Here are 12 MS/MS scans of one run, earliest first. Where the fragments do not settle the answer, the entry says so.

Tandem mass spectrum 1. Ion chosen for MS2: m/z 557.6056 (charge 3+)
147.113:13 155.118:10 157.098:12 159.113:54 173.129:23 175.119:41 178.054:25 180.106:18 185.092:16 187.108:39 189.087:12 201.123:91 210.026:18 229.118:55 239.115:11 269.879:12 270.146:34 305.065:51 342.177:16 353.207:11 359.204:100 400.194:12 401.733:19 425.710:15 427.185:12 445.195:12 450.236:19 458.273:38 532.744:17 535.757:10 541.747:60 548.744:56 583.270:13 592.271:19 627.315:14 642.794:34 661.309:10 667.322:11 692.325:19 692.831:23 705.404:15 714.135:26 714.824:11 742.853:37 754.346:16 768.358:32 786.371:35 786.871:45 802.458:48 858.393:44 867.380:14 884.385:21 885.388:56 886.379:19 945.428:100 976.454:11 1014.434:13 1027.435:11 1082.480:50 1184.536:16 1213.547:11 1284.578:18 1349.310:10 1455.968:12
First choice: VSTVTTHSSD(-18.01)SEVPSR
Posterior probability: 40%
Runners-up: VSTVTTHSSDS(-18.01)EVPSR - 20%; VSTVTTHSSDSE(-18.01)VPSR - 15%; VSTVTTHSS(-18.01)DSEVPSR - 15%
The doubt is over which residue is modified.
Protein match: Clusterin (Clu, Q06890)
Neutral mass: 1669.795 Da
Interpreted peaks for the leading candidate: 157.098 is int(PS-CO), 159.113 is a2, 173.129 is int(TV-CO), 175.119 is y1, 180.106 is y3++, 185.092 is int(PS), 187.108 is b2, 189.087 is int(ST), 201.123 is int(TV), 229.118 is int(EV), 239.115 is int(TH), 270.146 is b3-H2O, 342.177 is y3-NH3, 359.204 is y3, 458.273 is y4, 532.744 is y10-H2O++, 541.747 is y10++, 583.270 is y11-H2O++, 592.271 is y11++, 642.794 is y12++, 692.325 is y13++, 692.831 is y13++ isotope, 742.853 is y14++, 786.371 is y15++, 786.871 is y15++ isotope, 858.393 is y8, 945.428 is y9, 1082.480 is y10, 1284.578 is y12

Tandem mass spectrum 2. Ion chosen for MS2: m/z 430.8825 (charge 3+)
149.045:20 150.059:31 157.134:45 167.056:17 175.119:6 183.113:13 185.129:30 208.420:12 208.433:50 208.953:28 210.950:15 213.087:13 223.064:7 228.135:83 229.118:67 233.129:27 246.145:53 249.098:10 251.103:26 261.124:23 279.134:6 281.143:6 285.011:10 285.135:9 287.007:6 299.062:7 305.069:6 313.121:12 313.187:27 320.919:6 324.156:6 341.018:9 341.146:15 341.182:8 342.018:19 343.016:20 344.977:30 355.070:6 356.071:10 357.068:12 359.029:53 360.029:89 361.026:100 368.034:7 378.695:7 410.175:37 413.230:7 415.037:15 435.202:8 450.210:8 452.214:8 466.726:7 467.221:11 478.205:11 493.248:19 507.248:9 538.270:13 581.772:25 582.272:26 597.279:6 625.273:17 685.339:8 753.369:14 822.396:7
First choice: KPDQHFKPYM
Posterior probability: 99%
Molecular formula: C60H87N15O15S
Protein match: Autotaxin (Enpp2, Q9R1E6)
Neutral mass: 1289.626 Da
Order taken from the database: P2-D3
Interpreted peaks: 150.059 is y1, 261.124 is y4-NH3++, 313.121 is y2, 313.187 is a3, 324.156 is b3-NH3, 341.182 is b3, 410.175 is y3, 452.214 is b4-NH3, 467.221 is y7-NH3++, 538.270 is y4, 581.772 is y9++, 582.272 is y9++ isotope, 685.339 is y5, 753.369 is b6, 822.396 is y6

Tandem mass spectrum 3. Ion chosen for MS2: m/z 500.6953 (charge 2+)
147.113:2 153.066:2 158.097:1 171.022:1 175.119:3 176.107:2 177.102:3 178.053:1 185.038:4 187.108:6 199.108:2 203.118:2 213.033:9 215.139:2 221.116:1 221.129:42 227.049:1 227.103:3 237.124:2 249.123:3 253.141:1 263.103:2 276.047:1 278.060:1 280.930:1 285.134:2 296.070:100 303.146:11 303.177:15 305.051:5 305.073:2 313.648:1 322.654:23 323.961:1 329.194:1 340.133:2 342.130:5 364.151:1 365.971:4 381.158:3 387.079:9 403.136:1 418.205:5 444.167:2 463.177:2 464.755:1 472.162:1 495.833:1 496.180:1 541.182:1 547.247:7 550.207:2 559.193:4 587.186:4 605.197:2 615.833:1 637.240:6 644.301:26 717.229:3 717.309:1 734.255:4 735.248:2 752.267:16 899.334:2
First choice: TFDSSC(+57.02)HF
Posterior probability: 99%
Molecular formula: C43H57N11O15S
Protein match: SPARC (Sparc, P07214)
Neutral mass: 999.376 Da
Order taken from the database: H7-F8
Interpreted peaks: 221.129 is a2, 249.123 is b2, 285.134 is y2-H2O, 303.146 is y2, 364.151 is b3, 463.177 is y3, 472.162 is int(SSC(+57.02)H), 550.207 is y4, 637.240 is y5, 734.255 is y6-H2O, 752.267 is y6, 899.334 is y7

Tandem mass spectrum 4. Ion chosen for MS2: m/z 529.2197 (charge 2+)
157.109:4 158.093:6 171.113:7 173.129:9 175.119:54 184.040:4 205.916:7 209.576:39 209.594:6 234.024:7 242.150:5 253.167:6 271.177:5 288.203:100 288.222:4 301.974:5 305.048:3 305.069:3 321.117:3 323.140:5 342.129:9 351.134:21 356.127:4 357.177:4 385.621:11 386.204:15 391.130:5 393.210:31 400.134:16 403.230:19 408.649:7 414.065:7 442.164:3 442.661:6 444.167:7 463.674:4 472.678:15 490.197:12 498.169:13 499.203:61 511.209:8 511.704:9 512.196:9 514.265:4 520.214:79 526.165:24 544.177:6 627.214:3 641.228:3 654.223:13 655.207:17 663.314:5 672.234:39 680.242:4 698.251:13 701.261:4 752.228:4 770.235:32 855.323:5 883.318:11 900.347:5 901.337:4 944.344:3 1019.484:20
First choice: no reliable match
Neutral mass: 1056.425 Da

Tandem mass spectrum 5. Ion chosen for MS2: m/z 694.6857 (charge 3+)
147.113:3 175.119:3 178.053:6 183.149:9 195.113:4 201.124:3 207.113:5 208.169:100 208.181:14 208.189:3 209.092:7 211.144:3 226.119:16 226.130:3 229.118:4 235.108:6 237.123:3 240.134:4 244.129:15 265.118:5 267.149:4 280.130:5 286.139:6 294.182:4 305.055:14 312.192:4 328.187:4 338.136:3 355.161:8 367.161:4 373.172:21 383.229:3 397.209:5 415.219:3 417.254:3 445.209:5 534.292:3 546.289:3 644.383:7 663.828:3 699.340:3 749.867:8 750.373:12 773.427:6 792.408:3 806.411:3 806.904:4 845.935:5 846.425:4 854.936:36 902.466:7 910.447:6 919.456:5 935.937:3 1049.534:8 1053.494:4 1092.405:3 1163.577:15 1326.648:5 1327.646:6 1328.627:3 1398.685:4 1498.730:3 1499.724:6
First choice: DKEPLTAYNFEEQVNRK via the M+1 peak
Posterior probability: 99%
Molecular formula: C91H141N25O31
Protein match: Multiple inositol polyphosphate phosphatase 1 (Minpp1, Q9Z2L6)
Neutral mass: 2081.035 Da (M+1 peak)
Order taken from the database: D1-K2, Q13-V14, N15-R16
Interpreted peaks: 147.113 is y1, 226.119 is b2-H2O, 244.129 is b2, 294.182 is int(PLT-H2O), 312.192 is int(PLT), 355.161 is b3-H2O, 373.172 is b3, 383.229 is int(PLTA), 417.254 is y3, 546.289 is int(PLTAY), 644.383 is y5, 663.828 is y10++, 699.340 is y11++, 749.867 is y12++, 750.373 is y12++ isotope, 773.427 is y6, 806.411 is y13++, 845.935 is y14-H2O++, 846.425 is y14-NH3++, 854.936 is y14++, 902.466 is y7, 910.447 is y15-H2O++, 919.456 is y15++, 1049.534 is y8, 1163.577 is y9, 1326.648 is y10, 1327.646 is y10 isotope, 1498.730 is y12, 1499.724 is y12 isotope

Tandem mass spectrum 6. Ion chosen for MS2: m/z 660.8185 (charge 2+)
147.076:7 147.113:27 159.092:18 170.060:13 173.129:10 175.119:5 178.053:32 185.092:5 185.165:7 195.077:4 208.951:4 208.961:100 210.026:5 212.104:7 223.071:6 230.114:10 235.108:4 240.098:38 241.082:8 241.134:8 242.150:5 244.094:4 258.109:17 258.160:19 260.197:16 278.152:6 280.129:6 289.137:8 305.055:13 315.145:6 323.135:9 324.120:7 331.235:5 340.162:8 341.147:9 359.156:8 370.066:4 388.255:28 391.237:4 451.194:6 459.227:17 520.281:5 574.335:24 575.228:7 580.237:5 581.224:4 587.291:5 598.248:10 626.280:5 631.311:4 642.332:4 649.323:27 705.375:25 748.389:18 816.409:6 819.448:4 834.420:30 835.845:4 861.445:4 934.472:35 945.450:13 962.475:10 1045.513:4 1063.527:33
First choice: EQTQEMWGALK
Posterior probability: 99%
Molecular formula: C57H89N15O19S
Protein match: Di-N-acetylchitobiase (Ctbs, Q8R242)
Neutral mass: 1319.622 Da
Order taken from the database: E1-Q2
Interpreted peaks: 147.113 is y1, 159.092 is imm(W), 230.114 is a2, 240.098 is b2-H2O, 241.082 is b2-NH3, 242.150 is int(GAL), 258.109 is b2, 260.197 is y2, 315.145 is int(WGA), 331.235 is y3, 341.147 is b3-H2O, 359.156 is b3, 388.255 is y4, 574.335 is y5, 575.228 is int(QEMW), 587.291 is y10-H2O++, 598.248 is b5-H2O, 705.375 is y6, 816.409 is y7-H2O, 834.420 is y7, 945.450 is y8-NH3, 962.475 is y8, 1045.513 is y9-H2O, 1063.527 is y9

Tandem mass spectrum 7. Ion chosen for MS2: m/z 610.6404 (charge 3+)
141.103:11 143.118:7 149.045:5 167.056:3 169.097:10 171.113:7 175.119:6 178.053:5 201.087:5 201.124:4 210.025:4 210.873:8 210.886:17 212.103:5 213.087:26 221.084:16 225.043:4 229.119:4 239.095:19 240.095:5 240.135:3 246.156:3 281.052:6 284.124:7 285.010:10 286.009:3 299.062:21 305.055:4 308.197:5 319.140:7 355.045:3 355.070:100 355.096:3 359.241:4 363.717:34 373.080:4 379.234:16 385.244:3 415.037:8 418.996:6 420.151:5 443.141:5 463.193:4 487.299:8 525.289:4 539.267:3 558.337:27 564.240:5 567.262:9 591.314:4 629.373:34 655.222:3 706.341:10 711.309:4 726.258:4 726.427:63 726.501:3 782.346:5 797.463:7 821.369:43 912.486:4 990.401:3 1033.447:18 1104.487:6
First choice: PPLAPDDDPDAPAAQLAR
Posterior probability: 99%
Molecular formula: C79H124N22O28
Protein match: ProSAAS (Pcsk1n, Q9QXV0)
Neutral mass: 1828.899 Da
Order taken from the database: P1-L3, P5-D6
Interpreted peaks: 141.103 is int(AP-CO), 169.097 is int(AP), 175.119 is y1, 213.087 is int(PD), 240.135 is int(APA), 246.156 is y2, 284.124 is int(APD), 308.197 is b3, 359.241 is y3, 363.717 is y7++, 379.234 is b4, 443.141 is int(PDDD), 487.299 is y4, 558.337 is y5, 591.314 is b6, 629.373 is y6, 655.222 is int(PDDDPD), 706.341 is b7, 726.427 is y7, 797.463 is y8, 821.369 is b8, 912.486 is y9, 1033.447 is b10, 1104.487 is b11

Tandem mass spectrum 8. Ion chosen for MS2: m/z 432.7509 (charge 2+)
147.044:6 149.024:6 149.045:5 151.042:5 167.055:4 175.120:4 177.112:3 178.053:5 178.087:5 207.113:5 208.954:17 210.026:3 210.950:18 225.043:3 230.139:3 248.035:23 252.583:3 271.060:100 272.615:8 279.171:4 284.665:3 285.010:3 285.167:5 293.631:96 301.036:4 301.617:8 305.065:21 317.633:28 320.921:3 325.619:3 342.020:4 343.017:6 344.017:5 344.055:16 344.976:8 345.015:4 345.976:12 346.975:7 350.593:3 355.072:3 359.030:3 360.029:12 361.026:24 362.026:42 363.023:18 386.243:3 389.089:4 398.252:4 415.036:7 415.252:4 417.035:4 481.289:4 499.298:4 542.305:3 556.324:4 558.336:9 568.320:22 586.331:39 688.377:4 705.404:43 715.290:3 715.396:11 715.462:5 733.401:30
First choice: RQLTSFI
Posterior probability: 95%
Molecular formula: C39H65N11O11
Protein match: Vitamin D-binding protein (Gc, P21614)
Neutral mass: 863.487 Da
Order taken from the database: R1-Q2
Interpreted peaks: 279.171 is y2, 284.665 is b5-H2O++, 285.167 is b2, 398.252 is b3, 481.289 is b4-H2O, 499.298 is b4, 558.336 is a5, 568.320 is b5-H2O, 586.331 is b5, 705.404 is a6, 715.396 is b6-H2O, 733.401 is b6

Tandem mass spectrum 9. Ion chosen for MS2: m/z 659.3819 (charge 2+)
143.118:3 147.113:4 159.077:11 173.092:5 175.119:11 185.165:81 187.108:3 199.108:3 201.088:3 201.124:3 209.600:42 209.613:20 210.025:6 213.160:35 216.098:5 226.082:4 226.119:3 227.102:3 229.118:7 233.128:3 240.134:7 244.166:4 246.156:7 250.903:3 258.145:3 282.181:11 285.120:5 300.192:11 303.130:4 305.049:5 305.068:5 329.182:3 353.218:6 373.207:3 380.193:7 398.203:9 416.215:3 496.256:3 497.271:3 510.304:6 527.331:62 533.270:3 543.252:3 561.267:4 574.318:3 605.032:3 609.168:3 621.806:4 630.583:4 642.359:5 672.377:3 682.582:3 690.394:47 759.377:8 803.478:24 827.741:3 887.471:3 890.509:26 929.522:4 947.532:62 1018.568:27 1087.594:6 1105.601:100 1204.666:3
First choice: LVSAGSLYPAIAR
Posterior probability: 99%
Molecular formula: C60H100N16O17
Neutral mass: 1316.749 Da
Order taken from the database: P9-I11
Interpreted peaks: 159.077 is int(SA), 175.119 is y1, 185.165 is a2, 187.108 is int(VS), 201.124 is int(SL), 213.160 is b2, 216.098 is int(SAG), 240.134 is int(VSA-H2O), 246.156 is y2, 258.145 is int(VSA), 282.181 is b3-H2O, 300.192 is b3, 303.130 is int(SAGS), 329.182 is int(AGSL), 353.218 is b4-H2O, 497.271 is b6-H2O, 510.304 is y5-NH3, 527.331 is y5, 690.394 is y6, 803.478 is y7, 890.509 is y8, 929.522 is y9-H2O, 947.532 is y9, 1018.568 is y10, 1087.594 is y11-H2O, 1105.601 is y11, 1204.666 is y12

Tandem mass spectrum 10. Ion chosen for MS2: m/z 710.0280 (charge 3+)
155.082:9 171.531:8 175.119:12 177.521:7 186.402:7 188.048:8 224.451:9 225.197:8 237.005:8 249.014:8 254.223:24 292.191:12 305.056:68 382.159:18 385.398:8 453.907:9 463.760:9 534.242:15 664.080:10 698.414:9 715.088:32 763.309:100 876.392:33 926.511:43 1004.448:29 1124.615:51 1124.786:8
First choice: M(+15.99)LYQND(-18.01)LQPTPMLHLTSK
Posterior probability: 35%
Runners-up: other - 65%
Neutral mass: 2127.062 Da
Interpreted peaks: 463.760 is y8++, 534.242 is b4-H2O, 698.414 is y6, 763.309 is b6, 876.392 is b7, 926.511 is y8, 1004.448 is b8, 1124.615 is y10

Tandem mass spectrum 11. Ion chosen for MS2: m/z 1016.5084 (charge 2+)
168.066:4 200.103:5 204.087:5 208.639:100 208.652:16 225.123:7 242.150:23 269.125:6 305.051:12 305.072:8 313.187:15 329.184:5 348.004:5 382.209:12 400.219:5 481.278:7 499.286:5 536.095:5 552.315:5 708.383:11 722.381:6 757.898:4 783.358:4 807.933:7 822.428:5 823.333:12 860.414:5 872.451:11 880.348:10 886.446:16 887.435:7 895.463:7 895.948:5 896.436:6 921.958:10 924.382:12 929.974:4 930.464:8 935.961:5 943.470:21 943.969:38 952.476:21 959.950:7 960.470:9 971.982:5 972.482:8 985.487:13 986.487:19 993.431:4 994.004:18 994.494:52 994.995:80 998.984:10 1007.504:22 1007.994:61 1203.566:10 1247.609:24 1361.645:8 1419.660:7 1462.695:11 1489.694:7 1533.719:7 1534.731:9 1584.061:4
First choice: IQASVATNPIITPVAQENQ with a calcium ion in place of two protons (+37.947 Da) (unlocalised)
Posterior probability: 90%
Protein match: Apolipoprotein E (Apoe, P08226)
Neutral mass: 2031.002 Da
Interpreted peaks: 225.123 is b2-NH3, 242.150 is b2, 313.187 is b3, 329.184 is int(ASVA), 382.209 is b4-H2O, 400.219 is b4, 481.278 is b5-H2O, 499.286 is b5, 552.315 is b6-H2O, 823.333 is y7, 924.382 is y8, 1007.504 is p-H2O++, 1007.994 is p-NH3++, 1247.609 is y11, 1361.645 is y12, 1462.695 is y13, 1533.719 is y14, 1534.731 is y14 isotope

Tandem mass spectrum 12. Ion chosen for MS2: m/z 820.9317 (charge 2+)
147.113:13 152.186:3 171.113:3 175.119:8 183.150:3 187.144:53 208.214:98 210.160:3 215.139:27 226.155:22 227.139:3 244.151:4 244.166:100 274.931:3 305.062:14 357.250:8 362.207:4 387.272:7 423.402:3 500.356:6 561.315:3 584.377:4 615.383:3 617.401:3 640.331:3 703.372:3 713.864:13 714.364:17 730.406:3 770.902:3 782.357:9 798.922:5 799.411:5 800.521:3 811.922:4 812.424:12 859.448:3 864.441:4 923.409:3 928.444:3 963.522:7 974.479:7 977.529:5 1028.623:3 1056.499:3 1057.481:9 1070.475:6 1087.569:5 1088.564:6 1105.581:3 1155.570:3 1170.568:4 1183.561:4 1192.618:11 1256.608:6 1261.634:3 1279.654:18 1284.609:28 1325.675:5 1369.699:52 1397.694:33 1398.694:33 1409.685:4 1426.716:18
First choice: TLFSSQIEELNLPK with a sodium ion in place of a proton (+21.982 Da); the site is not settled
Posterior probability: 90%
Protein match: Serine (or cysteine) peptidase inhibitor, clade A, member 3K (Serpina3k, A0A0R4J0I1)
Neutral mass: 1639.849 Da
Interpreted peaks: 147.113 is y1, 187.144 is a2, 215.139 is b2, 226.155 is y2-H2O, 227.139 is y2-NH3, 244.166 is y2, 357.250 is y3, 362.207 is b3, 584.377 is y5, 640.331 is y11++, 713.864 is y12++, 714.364 is y12++ isotope, 811.922 is p-H2O++, 812.424 is p-NH3++, 864.441 is y7, 928.444 is b8, 977.529 is y8, 1057.481 is b9, 1087.569 is y9-H2O, 1088.564 is y9-NH3, 1105.581 is y9, 1170.568 is b10, 1192.618 is y10, 1256.608 is a11, 1261.634 is y11-H2O, 1279.654 is y11, 1284.609 is b11, 1369.699 is a12, 1397.694 is b12, 1398.694 is b12 isotope, 1409.685 is y12-NH3, 1426.716 is y12

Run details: The biological material was derived from Mus musculus. The sample: material: cerebrospinal fluid. Proteolytic enzyme: trypsin. Recorded with HCD fragmentation (instrument: Q Exactive HF).